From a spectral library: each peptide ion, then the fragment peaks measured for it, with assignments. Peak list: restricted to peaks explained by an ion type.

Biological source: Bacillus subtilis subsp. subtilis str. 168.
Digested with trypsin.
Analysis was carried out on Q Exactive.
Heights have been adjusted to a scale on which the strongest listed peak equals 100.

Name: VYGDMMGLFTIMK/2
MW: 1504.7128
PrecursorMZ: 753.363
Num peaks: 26
104.05 9 Imm-M
120.08 12 Imm-F
129.10 6 y1-H2O
130.09 4 y1-NH3
136.08 100 Imm-Y
147.11 11 y1
197.13 5 int. TI-H2O
215.14 3 int. TI
221.09 2 int. YG
231.12 2 int. FT-H2O
235.14 71 a2
249.12 2 int. FT
263.14 12 b2
278.15 7 y2
304.10 2 int. GDM
336.12 10 int. YGD
391.24 4 y3
419.23 2 int. GLFT
435.19 4 b4
492.29 5 y4
639.36 6 y5
809.46 14 y7
940.50 9 y8
1071.54 4 y9
1186.57 4 y10
1243.60 12 y11
Certainty: very high

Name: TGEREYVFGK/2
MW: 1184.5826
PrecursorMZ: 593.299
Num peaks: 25
101.11 1 Imm-K
120.08 23 Imm-F
129.10 31 y1-H2O
130.09 14 y1-NH3
136.08 2 Imm-Y
147.11 25 y1
159.08 2 b2
186.12 12 y2-H2O
187.11 3 y2-NH3
204.13 43 y2
351.20 24 y3
368.67 2 b6++
449.74 2 y7++
450.27 2 y4
573.27 2 b5
584.30 2 precursor-H2O++
708.33 9 a6
736.33 10 b6
807.40 16 a7
835.40 30 b7
954.47 12 a8
982.46 24 b8
1011.49 2 a9
1039.48 13 b9
1185.59 100 precursor
Certainty: very high

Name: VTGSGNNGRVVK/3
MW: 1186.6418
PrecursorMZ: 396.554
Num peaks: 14
129.10 100 y1-H2O
130.09 37 y1-NH3
147.11 53 y1
173.13 61 y3++
201.12 25 b2
246.18 6 y2
422.25 11 y8++
544.80 21 y11++
558.38 11 y5
672.41 7 y6
826.46 6 y8-NH3
843.49 11 y8
930.52 21 y9
987.54 55 y10
Certainty: very high